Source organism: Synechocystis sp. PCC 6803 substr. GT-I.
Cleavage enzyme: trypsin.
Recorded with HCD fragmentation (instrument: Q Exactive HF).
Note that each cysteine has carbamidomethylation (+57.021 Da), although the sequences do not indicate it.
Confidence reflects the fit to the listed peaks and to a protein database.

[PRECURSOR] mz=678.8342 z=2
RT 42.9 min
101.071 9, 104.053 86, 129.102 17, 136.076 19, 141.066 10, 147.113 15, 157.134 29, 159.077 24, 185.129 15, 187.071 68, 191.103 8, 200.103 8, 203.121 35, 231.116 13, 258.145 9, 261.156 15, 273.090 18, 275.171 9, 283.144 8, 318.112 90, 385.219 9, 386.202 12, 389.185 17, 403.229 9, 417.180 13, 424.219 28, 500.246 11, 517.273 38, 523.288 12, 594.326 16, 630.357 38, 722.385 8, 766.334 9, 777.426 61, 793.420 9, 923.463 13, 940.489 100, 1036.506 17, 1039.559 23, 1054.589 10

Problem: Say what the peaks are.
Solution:
  147.113 y1
  275.171 y2
  403.229 y3
  517.273 y4
  630.357 y5
  777.426 y6
  940.489 y7
  1039.559 y8
  187.071 b2
  318.112 b3
  417.180 b4
  129.102 y1-H2O
  258.145 y2-NH3
  385.219 y3-H2O
  386.202 y3-NH3
  500.246 y4-NH3
  923.463 y7-NH3
  159.077 a2
  389.185 a4
  203.121 int(MV-CO)
  231.116 int(MV)
  523.288 int(VYFL)
  101.071 immonium Q
  104.053 immonium M
  136.076 immonium Y

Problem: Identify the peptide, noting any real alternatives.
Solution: {"GEMVYFLNQQK": "99%"}

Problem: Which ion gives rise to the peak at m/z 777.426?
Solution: m/z 777.426 is labelled y6, which refers to the last 6 residues (FLNQQK), charge 1+.

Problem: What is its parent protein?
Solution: Nitrate import ATP-binding protein NrtC (nrtC, P73450), residues 248 to 258.

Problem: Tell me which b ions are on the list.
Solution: b2, b3 and b4.

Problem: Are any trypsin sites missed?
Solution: Count: 0.